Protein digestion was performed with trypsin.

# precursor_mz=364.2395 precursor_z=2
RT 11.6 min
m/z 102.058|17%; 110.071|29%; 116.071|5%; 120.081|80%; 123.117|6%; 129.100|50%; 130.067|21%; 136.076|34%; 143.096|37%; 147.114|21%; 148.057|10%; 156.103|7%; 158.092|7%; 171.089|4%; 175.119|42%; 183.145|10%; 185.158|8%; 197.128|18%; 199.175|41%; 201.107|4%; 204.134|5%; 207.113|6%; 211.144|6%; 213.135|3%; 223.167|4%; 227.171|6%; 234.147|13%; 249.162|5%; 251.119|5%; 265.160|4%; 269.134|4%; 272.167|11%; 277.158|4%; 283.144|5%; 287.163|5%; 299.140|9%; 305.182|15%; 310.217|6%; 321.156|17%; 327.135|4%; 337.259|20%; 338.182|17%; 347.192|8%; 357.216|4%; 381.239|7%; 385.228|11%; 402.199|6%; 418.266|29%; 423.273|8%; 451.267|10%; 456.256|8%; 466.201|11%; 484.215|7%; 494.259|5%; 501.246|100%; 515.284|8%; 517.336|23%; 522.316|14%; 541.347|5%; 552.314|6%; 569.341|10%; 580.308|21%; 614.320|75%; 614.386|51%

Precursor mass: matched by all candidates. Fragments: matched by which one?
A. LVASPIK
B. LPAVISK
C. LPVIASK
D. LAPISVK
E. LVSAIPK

Candidate C.

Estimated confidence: very strong
Fragment matches:
y6+	614.386
y4+	418.266
y5+	517.336
y1+	147.114
y3+	305.182
y2+	234.147
b2+	211.144
b3+	310.217